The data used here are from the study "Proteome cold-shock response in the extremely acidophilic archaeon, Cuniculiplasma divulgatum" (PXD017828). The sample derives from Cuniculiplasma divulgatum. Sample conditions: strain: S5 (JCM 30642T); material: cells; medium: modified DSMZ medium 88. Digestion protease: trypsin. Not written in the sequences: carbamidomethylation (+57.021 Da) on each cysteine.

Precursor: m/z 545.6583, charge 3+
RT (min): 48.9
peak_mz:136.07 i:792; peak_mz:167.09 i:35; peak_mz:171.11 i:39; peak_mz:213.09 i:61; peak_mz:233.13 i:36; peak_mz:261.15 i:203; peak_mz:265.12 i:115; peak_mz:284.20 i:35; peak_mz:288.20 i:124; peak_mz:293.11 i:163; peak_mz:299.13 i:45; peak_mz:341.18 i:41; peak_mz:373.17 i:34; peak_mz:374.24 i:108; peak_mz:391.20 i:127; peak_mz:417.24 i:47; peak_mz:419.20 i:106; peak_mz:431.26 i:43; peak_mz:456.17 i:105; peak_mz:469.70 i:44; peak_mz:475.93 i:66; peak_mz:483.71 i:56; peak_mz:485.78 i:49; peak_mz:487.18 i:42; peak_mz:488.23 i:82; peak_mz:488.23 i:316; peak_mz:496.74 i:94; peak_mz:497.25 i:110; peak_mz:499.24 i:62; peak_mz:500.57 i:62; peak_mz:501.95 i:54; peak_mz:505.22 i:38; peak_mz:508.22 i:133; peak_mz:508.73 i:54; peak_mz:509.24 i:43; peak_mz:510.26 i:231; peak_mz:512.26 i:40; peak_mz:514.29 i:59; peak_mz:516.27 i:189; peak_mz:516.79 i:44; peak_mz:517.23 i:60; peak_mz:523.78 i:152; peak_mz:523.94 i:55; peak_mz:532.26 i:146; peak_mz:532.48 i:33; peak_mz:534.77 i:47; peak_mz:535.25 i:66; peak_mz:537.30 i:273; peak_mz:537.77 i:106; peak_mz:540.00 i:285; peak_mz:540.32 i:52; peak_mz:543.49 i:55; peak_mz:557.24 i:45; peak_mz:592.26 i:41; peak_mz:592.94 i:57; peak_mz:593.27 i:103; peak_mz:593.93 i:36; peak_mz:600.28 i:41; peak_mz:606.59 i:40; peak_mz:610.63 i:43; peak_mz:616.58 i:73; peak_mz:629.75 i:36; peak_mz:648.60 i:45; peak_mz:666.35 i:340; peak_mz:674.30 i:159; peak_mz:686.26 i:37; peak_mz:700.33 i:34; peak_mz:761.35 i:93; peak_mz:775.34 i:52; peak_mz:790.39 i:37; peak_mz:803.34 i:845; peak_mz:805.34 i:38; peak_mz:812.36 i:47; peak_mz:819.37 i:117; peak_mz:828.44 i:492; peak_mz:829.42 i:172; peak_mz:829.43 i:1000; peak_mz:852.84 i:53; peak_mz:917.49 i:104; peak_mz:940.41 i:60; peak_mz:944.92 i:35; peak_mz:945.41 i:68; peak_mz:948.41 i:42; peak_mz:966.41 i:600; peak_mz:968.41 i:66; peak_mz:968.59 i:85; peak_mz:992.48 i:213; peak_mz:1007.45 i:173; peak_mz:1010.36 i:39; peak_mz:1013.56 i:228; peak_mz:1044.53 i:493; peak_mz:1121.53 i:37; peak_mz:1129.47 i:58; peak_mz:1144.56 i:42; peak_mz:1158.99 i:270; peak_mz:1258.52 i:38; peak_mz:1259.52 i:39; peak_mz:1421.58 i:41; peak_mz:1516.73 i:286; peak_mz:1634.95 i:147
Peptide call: KGAVVIGPNGPGITAVGK
Reliability: 0.60
Neutral mass: 1633.953 Da
What each peak is: 1634.95 [precursor]; 374.24 [y4]